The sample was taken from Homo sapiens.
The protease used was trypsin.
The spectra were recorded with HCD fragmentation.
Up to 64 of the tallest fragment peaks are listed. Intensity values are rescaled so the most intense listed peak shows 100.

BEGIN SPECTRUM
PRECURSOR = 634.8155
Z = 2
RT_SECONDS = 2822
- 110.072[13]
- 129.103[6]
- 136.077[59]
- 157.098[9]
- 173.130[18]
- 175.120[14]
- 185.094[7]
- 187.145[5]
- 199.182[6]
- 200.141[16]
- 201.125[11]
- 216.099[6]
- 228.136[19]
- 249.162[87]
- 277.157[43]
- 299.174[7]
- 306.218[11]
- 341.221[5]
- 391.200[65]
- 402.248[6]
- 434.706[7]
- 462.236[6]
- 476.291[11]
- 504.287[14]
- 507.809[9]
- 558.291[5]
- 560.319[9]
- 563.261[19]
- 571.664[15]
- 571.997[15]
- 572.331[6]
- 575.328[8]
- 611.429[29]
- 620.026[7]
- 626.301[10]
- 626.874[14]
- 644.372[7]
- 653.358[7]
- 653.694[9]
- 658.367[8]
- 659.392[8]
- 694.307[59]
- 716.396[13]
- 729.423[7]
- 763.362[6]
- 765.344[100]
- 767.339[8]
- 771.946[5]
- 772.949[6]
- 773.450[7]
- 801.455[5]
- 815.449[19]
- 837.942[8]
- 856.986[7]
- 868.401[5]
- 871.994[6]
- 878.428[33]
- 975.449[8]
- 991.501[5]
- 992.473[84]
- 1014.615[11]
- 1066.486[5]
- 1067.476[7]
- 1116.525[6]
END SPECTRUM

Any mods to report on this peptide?
Yes, specifically carbamidomethylation on C7 and deamidation on N8.

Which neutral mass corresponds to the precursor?
1267.616 Da [(m/z − 1.00728) × 2].

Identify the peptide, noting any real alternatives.
YLNLAMC(cam)N(deam)LR
ID confidence: confident
Could also be: none

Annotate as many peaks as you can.
136.077 (immonium Y), 175.120 (y1), 200.141 (int LN-CO), 228.136 (int LN), 249.162 (a2), 277.157 (b2), 299.174 (int NLA), 341.221 (int LNL), 391.200 (b3), 476.291 (a4), 504.287 (b4), 558.291 (b5-NH3), 563.261 (y4), 575.328 (b5), 626.301 (precursor-NH3 2+), 694.307 (y5), 765.344 (y6), 878.428 (y7), 975.449 (y8-NH3), 992.473 (y8)